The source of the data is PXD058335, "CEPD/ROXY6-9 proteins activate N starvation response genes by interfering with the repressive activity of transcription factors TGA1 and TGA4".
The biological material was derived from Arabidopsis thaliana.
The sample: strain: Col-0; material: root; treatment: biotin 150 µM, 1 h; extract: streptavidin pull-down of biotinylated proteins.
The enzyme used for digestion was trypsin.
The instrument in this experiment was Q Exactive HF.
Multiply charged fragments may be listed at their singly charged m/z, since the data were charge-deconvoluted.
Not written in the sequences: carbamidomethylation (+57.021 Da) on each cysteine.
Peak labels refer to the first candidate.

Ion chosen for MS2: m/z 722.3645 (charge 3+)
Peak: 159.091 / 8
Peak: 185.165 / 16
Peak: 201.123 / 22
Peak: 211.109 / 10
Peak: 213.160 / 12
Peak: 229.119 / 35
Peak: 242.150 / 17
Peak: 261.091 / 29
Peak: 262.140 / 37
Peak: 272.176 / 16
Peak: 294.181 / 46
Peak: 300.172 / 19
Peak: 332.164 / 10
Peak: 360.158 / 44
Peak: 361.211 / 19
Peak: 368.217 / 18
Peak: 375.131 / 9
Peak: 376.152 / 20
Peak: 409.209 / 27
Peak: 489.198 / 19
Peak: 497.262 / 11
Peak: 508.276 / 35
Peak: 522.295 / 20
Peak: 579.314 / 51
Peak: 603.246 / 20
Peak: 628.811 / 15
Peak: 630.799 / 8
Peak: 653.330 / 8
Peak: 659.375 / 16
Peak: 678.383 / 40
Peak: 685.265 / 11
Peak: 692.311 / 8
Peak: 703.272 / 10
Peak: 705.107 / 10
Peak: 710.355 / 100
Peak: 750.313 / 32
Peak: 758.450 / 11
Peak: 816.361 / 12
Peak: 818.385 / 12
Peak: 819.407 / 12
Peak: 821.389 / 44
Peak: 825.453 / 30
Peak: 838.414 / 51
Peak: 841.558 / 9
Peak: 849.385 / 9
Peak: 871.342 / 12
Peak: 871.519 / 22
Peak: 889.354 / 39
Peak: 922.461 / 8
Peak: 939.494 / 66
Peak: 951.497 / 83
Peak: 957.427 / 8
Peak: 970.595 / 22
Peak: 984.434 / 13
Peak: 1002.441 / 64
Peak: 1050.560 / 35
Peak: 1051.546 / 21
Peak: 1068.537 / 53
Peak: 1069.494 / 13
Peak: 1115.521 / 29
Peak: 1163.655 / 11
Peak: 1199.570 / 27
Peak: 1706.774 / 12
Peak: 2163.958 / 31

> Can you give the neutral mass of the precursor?
2164.072 Da, from (m/z − 1.00728) × 3.

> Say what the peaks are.
294.181 = y2 +FK, 409.209 = y3 +D, 522.295 = y4 +I, 653.330 = y5 +M, 710.355 = y6 +G, 838.414 = y7 +Q, 951.497 = y8 +L, 1050.560 = y9 +V, 1163.655 = y10 +L, 300.172 = b2 +LW, 889.354 = b7, 1002.441 = b8 +I, 1115.521 = b9 +L, 821.389 = y7-NH3, 871.342 = b7-H2O, 984.434 = b8-H2O, 272.176 = a2, 360.158 = int MID, 159.091 = immonium W

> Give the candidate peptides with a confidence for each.
LWSEEDEILVLQGMIDFK, very strong, 99%

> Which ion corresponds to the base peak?
mz=710.355; ion=y6; description=the last 6 residues (GMIDFK), charge 1+

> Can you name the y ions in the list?
y2, y3, y4, y5, y6, y7, y8, y9 and y10.

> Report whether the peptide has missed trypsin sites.
None were missed.

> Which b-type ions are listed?
b2, b7, b8 and b9.